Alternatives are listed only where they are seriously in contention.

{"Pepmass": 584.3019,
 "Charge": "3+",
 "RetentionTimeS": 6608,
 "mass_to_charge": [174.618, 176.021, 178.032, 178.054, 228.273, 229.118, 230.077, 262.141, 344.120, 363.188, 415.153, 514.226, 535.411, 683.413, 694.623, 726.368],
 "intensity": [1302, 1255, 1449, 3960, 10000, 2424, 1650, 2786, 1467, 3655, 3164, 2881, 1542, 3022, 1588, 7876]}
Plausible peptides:
* DNNAVIDLGISYLTDK	90%
Modifications: none
Formula: C76H123N19O28
Calculated mass: 1749.8785 Da
Mass error: +3.1 ppm
Share of listed intensity explained: 52%
Bond coverage: 7 of 15
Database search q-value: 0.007
Fragment ions: internal ID 229.118, b2 230.077, y2 262.141, b3 344.120, y3 363.188, b4 415.153, b5 514.226, y6 726.368

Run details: Derived from Temnothorax nylanderi. Proteolysis was carried out with trypsin. Fragmentation was carried out by HCD, with Q Exactive HF as the instrument.